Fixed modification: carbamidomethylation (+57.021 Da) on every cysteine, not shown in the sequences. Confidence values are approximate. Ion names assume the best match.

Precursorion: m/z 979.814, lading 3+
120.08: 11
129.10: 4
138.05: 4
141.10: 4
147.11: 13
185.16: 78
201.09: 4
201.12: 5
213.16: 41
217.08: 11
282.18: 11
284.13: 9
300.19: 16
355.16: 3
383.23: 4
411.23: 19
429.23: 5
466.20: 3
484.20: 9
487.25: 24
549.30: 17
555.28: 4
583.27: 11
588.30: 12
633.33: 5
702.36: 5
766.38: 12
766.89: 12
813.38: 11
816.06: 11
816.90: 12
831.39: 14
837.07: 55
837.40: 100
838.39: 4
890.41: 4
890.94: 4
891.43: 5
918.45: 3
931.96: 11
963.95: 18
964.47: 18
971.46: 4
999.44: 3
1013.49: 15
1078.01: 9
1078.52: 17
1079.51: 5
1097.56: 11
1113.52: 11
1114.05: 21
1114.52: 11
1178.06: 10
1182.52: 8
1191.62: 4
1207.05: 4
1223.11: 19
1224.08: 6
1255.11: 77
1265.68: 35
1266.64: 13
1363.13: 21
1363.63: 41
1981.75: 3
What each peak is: 147.11 -> y1 +K; 487.25 -> y4 +PNE; 588.30 -> y5 +T; 766.38 -> y13^2; 816.90 -> y14^2 +T; 890.41 -> y15^2 +M[+15.9949]; 963.95 -> y16^2 +F; 1013.49 -> y17^2 +V; 1078.01 -> y18^2 +E; 1113.52 -> y19^2 +A; 1178.06 -> y20^2 +E; 1255.11 -> y22^2 +PG; 1363.13 -> y24^2 +SE; 213.16 -> b2 +VI; 300.19 -> b3 +S; 429.23 -> b4 +E; 129.10 -> y1-H2O; 282.18 -> b3-H2O; 411.23 -> b4-H2O; 185.16 -> a2; 201.09 -> int EA; 201.12 -> int IS; 217.08 -> int SE; 284.13 -> int EPG; 484.20 -> int PGEAE; 583.27 -> int PGEAEV; 120.08 -> F immonium; 766.89 -> y13^2 13C; 1363.63 -> y24^2 13C
Sequences that fit:
- VISEPGEAEVFM[+15.9949]TPEDFVRSITPNEK 99%
Mods: oxidation on M12
Matched intensity: 54%
Bond coverage: 14 of 25
Protein match: Calcium uptake protein 1, mitochondrial (MICU1, Q9BPX6)
Measured neutral mass: 2936.420 Da

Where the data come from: Source organism: Homo sapiens. Conditions of this sample: material: colorectal tissue, microdissected cells (FFPE); clinical group: adenoma. Protein cleavage by trypsin. Fragmented by HCD.